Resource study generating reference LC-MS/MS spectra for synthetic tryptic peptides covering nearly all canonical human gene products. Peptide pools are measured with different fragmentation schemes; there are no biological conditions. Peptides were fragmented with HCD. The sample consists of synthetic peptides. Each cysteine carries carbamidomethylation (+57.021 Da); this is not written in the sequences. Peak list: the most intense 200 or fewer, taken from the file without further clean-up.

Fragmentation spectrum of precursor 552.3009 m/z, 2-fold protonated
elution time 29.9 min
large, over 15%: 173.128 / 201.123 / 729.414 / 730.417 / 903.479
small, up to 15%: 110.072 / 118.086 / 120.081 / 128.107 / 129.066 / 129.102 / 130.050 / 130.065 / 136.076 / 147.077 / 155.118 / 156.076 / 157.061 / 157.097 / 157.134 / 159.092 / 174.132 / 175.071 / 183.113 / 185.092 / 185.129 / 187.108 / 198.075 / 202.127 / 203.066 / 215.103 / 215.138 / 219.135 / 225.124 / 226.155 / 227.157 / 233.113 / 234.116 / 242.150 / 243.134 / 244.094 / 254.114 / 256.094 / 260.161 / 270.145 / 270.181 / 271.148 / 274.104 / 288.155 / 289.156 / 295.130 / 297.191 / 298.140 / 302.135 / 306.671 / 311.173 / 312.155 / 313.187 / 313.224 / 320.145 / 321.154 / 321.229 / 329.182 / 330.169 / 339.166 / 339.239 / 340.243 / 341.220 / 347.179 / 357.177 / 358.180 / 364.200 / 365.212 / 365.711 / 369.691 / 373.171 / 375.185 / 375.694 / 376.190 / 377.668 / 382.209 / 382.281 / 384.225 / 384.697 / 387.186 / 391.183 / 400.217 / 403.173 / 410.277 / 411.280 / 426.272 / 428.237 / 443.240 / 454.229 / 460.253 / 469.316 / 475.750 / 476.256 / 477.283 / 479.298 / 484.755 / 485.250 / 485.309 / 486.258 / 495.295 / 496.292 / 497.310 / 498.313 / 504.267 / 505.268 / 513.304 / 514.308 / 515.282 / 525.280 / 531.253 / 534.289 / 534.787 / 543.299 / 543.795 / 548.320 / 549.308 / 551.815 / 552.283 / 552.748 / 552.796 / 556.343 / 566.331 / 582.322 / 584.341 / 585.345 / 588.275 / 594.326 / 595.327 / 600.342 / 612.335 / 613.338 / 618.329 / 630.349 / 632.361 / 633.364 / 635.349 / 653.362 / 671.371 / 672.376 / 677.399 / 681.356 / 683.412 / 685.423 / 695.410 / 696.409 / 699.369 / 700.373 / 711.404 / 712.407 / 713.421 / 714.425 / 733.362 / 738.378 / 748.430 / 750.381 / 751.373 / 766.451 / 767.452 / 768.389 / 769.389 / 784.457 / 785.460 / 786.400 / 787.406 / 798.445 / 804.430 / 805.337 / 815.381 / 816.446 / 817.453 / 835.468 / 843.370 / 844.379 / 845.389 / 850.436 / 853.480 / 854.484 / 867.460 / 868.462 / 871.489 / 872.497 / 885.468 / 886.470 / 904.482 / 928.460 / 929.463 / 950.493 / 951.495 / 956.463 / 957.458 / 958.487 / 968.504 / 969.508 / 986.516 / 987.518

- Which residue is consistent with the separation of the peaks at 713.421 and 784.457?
  A gap of 71.036 fits alanine (A), residue mass 71.037.

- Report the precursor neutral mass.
  From (m/z − 1.00728) × 2 we get 1102.587 Da.

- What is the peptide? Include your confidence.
  1) SLSSPKIASDV, probability 99%

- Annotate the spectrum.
    118.086 y1
  147.077 internal-SS-CO
  157.061 internal-SS-H2O
  157.097 internal-SP-CO
  157.134 internal-IA-CO
  173.128 a2
  174.132 a2 isotope
  175.071 internal-SS
  183.113 b2-H2O
  185.092 internal-SP
  185.129 internal-IA
  201.123 b2
  202.127 b2 isotope
  203.066 internal-SD
  215.103 y2-H2O
  226.155 internal-PK
  227.157 internal-PK isotope
  233.113 y2
  234.116 y2 isotope
  256.094 internal-ASD-H2O
  260.161 a3
  270.145 b3-H2O
  271.148 b3-H2O isotope
  274.104 internal-ASD
  288.155 b3
  289.156 b3 isotope
  302.135 y3-H2O
  313.187 internal-SPK
  313.224 internal-KIA
  320.145 y3
  339.239 internal-PKI
  340.243 internal-PKI isotope
  357.177 b4-H2O
  358.180 b4-H2O isotope
  365.212 y7 2+
  365.711 y7 2+ isotope
  373.171 y4-H2O
  375.185 b4
  387.186 internal-IASD
  391.183 y4
  400.217 y8-NH3 2+
  410.277 internal-PKIA
  411.280 internal-PKIA isotope
  426.272 internal-SPKI
  443.240 y9-H2O 2+
  454.229 b5-H2O
  484.755 b10-H2O 2+
  485.250 b10-NH3 2+
  486.258 y5-H2O
  497.310 internal-PKIAS
  498.313 internal-PKIAS isotope
  504.267 y5
  505.268 y5 isotope
  543.299 precursor-H2O 2+
  582.322 b6-H2O
  612.335 internal-PKIASD
  613.338 internal-PKIASD isotope
  632.361 y6
  633.364 y6 isotope
  685.423 a7
  695.410 b7-H2O
  696.409 b7-H2O isotope
  711.404 y7-H2O
  712.407 y7-H2O isotope
  713.421 b7
  714.425 b7 isotope
  729.414 y7
  730.417 y7 isotope
  766.451 b8-H2O
  767.452 b8-H2O isotope
  784.457 b8
  785.460 b8 isotope
  816.446 y8
  817.453 y8 isotope
  853.480 b9-H2O
  854.484 b9-H2O isotope
  871.489 b9
  872.497 b9 isotope
  885.468 y9-H2O
  886.470 y9-H2O isotope
  903.479 y9
  904.482 y9 isotope
  968.504 b10-H2O
  969.508 b10-H2O isotope
  986.516 b10
  987.518 b10 isotope